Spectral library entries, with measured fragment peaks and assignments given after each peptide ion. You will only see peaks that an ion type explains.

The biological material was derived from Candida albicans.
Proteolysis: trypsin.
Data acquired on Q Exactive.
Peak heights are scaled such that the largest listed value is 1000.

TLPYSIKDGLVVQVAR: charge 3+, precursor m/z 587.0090
[136.076, 521] = imm. Y
[173.129, 125] = int SI-CO
[175.119, 227] = y1
[187.144, 1000] = a2
[201.123, 243] = int SI
[215.139, 225] = b2
[233.129, 364] = int PY-CO
[246.157, 98] = y2
[261.124, 132] = int PY
[330.147, 165] = int PYS-H2O
[345.227, 172] = y3
[348.156, 323] = int PYS
[473.282, 830] = y4
[542.829, 176] = y10^2+
[572.353, 799] = y5
[671.423, 417] = y6
[704.363, 97] = int PYSIKD
[724.412, 135] = y13^2+
[841.524, 567] = y8
[956.557, 797] = y9
[1084.650, 320] = y10
[1284.769, 366] = y12
[1544.892, 853] = y14
Probability correct: 99%

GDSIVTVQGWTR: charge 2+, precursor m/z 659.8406
[101.071, 52] = imm. Q
[158.092, 40] = y1-NH3
[173.128, 129] = int SI-CO
[175.119, 117] = y1
[183.113, 65] = int SI-H2O
[201.124, 171] = int SI
[242.077, 83] = b3-H2O
[260.087, 120] = b3
[345.179, 82] = a4
[355.159, 151] = b4-H2O
[373.172, 89] = b4
[519.265, 177] = y4
[630.303, 71] = y5-NH3
[647.323, 241] = y5
[746.391, 177] = y6
[847.443, 1000] = y7
[946.506, 503] = y8
Probability correct: 99%